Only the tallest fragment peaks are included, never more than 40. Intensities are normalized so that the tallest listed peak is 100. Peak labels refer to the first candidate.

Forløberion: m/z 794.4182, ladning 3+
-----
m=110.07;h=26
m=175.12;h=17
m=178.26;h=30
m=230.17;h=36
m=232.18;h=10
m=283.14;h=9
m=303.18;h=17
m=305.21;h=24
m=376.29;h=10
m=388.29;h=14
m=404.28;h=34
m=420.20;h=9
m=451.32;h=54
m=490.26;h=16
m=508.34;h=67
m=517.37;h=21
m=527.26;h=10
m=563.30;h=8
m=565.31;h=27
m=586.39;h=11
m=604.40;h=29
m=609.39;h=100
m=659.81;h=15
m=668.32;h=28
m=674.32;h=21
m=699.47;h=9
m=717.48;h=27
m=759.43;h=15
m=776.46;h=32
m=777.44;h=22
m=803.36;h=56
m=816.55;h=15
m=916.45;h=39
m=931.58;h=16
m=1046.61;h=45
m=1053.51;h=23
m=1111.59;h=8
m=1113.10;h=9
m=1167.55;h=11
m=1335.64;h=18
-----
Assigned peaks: 175.12 y_1 +R, 303.18 y_2 +Q, 674.32 y_5 +NQE, 803.36 y_6 +E, 916.45 y_7 +I, 1053.51 y_8 +H, 527.26 y_8^2, 1167.55 y_9 +N, 1335.64 y_11 +PA, 668.32 y_11^2, 404.28 b_1 +(tmtpro)-V, 517.37 b_2 +L, 604.40 b_3 +S, 717.48 b_4 +L, 816.55 b_5 +V, 931.58 b_6 +D, 1046.61 b_7 +D, 659.81 y_11-NH3^2, 586.39 b_3-H2O, 699.47 b_4-H2O, 376.29 a_1, 283.14 int PAN, 420.20 int PANH, 110.07 imm(H), 305.21 cleaved tag
Match: (tmtpro)-VLSLVDDPANHIENQEQR [0.99]
PTMs: a TMTpro tag on the N-terminus
Chemical formula: C95[13C]7H166N28[15N]2O35
Calculated monoisotopic mass: 2380.2307 Da
Intensity explained: 55%
Bond coverage: 14 of 17
Source protein: Large ribosomal subunit protein mL37 (Mrpl37, Q921S7)
Protein positions: 136-153
Taxon: Mus musculus
Order not shown by the fragments: P8-A9, N14-E16

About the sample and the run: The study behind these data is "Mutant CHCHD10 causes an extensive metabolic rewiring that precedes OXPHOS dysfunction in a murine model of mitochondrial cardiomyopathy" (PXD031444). The sample is from Mus musculus. Conditions of this sample: material: heart. Enzyme used for proteolysis: trypsin. The fragmentation method was HCD, and the measurements were made on Orbitrap Fusion Lumos.